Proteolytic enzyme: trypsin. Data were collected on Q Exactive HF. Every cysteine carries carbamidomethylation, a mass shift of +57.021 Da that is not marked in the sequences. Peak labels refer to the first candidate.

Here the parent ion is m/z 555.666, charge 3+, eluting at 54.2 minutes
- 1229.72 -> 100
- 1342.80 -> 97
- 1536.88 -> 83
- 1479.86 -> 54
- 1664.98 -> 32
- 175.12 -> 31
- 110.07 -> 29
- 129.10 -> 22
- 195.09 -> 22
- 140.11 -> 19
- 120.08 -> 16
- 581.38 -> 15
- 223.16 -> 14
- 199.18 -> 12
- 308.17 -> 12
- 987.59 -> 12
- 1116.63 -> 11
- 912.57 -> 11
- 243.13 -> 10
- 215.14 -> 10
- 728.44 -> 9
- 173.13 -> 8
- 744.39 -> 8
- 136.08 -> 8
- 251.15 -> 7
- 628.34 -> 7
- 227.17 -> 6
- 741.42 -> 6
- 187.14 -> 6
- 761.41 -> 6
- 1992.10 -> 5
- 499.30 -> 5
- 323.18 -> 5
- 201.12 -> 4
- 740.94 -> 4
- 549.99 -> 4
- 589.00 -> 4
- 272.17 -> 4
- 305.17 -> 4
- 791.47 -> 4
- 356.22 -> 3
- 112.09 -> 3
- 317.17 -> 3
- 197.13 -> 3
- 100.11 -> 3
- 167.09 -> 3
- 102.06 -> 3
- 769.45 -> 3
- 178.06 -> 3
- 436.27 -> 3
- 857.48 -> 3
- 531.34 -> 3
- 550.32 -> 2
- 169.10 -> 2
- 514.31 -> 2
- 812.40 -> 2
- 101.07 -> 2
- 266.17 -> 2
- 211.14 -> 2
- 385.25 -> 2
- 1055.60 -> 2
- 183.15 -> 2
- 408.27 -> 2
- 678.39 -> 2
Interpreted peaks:
ion	m/z
imm E	102.06
imm H	110.07
imm R-NH3	112.09
int. GH-CO	167.09
b2-NH3	169.10
int. VT-CO	173.13
y1	175.12
int. LT-CO	187.14
int. GH	195.09
int. LT-H2O	197.13
int. IL-CO	199.18
int. VT	201.12
int. LT	215.14
int. HI-CO	223.16
int. IL	227.17
int. LE	243.13
int. HI	251.15
y4²⁺	266.17
b3-H2O	305.17
int. GHI	308.17
b3	323.18
int. ILE	356.22
a4	408.27
b4	436.27
y4-NH3	514.31
y4	531.34
prec-NH3³⁺	549.99
y9-NH3²⁺	550.32
b6	678.39
y6-NH3	744.39
b7	791.47
y7-NH3	857.48
y8	987.59
y9	1116.63
y10	1229.72
y11	1342.80
y12	1479.86
y13	1536.88
prec	1664.98
Top hit: KGHILELLTEVTRR
Confidence: very strong
PTMs: none | Theoretical neutral mass: 1663.9733 Da | Matched intensity: 79% | Bonds covered: 9 of 13 | Residues whose order the peaks leave open: L8-E10, V11-R13